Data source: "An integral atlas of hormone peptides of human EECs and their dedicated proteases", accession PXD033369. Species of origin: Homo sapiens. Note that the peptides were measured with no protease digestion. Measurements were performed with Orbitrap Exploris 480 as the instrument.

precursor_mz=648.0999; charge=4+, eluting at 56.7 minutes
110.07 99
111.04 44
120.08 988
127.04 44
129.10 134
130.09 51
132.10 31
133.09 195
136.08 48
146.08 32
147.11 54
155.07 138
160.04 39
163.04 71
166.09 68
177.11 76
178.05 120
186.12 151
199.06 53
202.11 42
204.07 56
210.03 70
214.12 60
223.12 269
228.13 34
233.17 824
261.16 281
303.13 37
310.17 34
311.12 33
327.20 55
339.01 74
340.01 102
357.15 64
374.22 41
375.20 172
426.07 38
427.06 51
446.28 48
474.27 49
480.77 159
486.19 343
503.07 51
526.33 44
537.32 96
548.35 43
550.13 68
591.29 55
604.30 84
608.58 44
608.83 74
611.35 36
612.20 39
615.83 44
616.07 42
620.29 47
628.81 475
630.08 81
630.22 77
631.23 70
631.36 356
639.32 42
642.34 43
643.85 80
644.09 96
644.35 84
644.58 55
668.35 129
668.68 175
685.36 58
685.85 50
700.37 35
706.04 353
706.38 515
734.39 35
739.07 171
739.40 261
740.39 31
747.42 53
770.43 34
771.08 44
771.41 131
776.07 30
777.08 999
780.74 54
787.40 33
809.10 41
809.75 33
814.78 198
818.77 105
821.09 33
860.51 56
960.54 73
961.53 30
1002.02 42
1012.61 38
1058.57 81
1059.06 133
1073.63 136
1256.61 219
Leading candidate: FLNVLSPRGVHIPNC(cam)DKKGFYK
Reliability: probable, 90%
Alternatives: none
Formula: C119H185N33O30S
Bonds covered: 9 of 21
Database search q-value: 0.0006
Species: Homo sapiens
Neutral mass: 2588.370 Da
Stretches of unproven order: S6-H11, P13-F20
Explained peaks: y(1) (147.11); y(2) (310.17); y(10) (1256.61); y(10)^2 (628.81); y(11)^2 (685.36); y(17)^2 (1002.02); y(17)^3 (668.35); y(18)^3 (706.04); y(19)^3 (739.07); y(20)^3 (777.08); y(21)^3 (814.78); b(2) (261.16); b(3) (375.20); b(4) (474.27); y(1)-H2O (129.10); y(1)-NH3 (130.09); a(2) (233.17); a(4) (446.28); prec-NH3^4 (643.85); internal-KG (186.12); internal-NV (214.12); internal-LN (228.13); internal-LNV (327.20); immonium H (110.07); immonium F (120.08); immonium Y (136.08); y(17)^3 isotope (668.68); y(18)^3 isotope (706.38); y(19)^3 isotope (739.40)